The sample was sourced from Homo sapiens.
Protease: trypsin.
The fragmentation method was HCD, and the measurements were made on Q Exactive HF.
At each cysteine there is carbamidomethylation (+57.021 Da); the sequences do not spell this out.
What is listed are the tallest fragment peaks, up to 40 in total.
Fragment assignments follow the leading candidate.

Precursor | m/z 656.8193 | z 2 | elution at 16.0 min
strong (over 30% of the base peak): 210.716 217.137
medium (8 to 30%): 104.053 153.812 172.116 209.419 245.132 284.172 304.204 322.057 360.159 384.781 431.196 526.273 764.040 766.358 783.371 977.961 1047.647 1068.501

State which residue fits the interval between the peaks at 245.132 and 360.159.
Measured gap 115.027 versus residue mass 115.027: a match to aspartate (D).

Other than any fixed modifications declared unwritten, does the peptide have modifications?
No, none.

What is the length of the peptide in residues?
It has 11 residues.

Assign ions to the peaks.
284.172 y2, 526.273 y4, 783.371 y6, 1068.501 y9, 245.132 b2, 360.159 b3, 431.196 b4, 217.137 a2, 104.053 immonium M

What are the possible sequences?
1) MLDAVQENQHK, almost certain, 99%

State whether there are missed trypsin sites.
None.